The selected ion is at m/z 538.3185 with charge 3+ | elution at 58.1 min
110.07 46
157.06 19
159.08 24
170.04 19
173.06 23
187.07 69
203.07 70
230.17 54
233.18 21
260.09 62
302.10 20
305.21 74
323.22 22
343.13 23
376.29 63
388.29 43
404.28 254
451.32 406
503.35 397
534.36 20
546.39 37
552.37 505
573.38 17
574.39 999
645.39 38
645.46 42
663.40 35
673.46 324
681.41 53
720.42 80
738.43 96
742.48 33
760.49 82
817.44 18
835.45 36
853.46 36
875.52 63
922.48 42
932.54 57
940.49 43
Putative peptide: [TMTpro]-VVAVSDGETK[TMTpro] 0.99
Mods: a TMTpro tag on the N-terminus and a TMTpro tag on K10
Monoisotopic mass: 1611.9329 Da
Matched intensity: 93%
Cleavages seen: 9 of 9
Source protein: 5'-3' exoribonuclease 1 (Xrn1, D4ABN8)
Protein positions: 727-736
Species: Rattus norvegicus
Neutral mass: 1611.934 Da
Residues whose order the peaks leave open: none
Explained peaks: 159.08 int(GE-CO), 173.06 int(DG), 187.07 int(GE), 203.07 int(SD), 260.09 int(SDG), 302.10 int(DGE), 305.21 whole tag, 376.29 a1+, 404.28 b1+, 451.32 y1+, 503.35 b2+, 534.36 y2-H2O+, 546.39 a3+, 552.37 y2+, 574.39 b3+, 645.46 a4+, 663.40 y3-H2O+, 673.46 b4+, 681.41 y3+, 720.42 y4-H2O+, 738.43 y4+, 742.48 b5-H2O+, 760.49 b5+, 835.45 y5-H2O+, 853.46 y5+, 875.52 b6+, 922.48 y6-H2O+, 932.54 b7+, 940.49 y6+

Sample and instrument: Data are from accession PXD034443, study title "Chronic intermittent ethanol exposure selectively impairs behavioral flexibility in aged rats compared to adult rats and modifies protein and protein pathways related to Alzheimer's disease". The analysed material came from Rattus norvegicus. Experimental condition: material: hippocampus; time: young adult (8 weeks old at start); tmt mix: ethanol gavage and water gavage rats; fraction: 1. The peptides come from proteins digested with trypsin. The instrument was Q Exactive HF.